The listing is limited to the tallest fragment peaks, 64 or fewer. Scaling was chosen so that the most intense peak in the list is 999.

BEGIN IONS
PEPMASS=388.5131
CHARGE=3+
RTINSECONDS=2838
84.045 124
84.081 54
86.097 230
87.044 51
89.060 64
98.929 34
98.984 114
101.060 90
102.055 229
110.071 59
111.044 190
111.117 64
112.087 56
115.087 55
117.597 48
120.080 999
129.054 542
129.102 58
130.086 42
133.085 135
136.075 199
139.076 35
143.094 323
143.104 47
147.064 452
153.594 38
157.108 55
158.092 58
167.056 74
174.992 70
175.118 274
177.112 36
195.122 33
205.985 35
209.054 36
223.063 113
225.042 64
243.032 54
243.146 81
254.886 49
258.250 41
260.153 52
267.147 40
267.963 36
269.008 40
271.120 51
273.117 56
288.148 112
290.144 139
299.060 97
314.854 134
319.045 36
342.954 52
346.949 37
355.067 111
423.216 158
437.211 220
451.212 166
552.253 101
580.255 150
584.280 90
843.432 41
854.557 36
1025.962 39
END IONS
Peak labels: 175.12 y1, 290.14 y2, 437.21 y3, 584.28 y4, 288.15 b2, 451.21 b3, 580.26 b4, 157.11 y1-H2O, 158.09 y1-NH3, 273.12 y2-NH3, 271.12 b2-NH3, 260.15 a2, 423.22 a3, 84.05 immonium E-H2O, 102.06 immonium E, 112.09 immonium R-NH3, 120.08 immonium F, 136.08 immonium Y
Proposed peptides:
#1 RMYEFFDR | confident, 99%
PTMs: none
Calculated mass: 1162.5230 Da
Precursor mass error: -4.7 ppm
Cleavages seen: 6 of 7
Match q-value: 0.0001
Taxon: Nitrospira moscoviensis

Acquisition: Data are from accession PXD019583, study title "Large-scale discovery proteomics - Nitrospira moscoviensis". Organism(s): Nitrospira moscoviensis. Sample details: run type: fraction series; strain: M-1; genome: NZ_CP011801.1; material: cells; medium: NOB mineral salts medium with nitrite; setting: membrane bioreactor, steady state; extract: soluble protein fraction, high pH reversed-phase fractionated; fraction: high pH fraction 4. Digest: trypsin. Spectrometer: Q Exactive.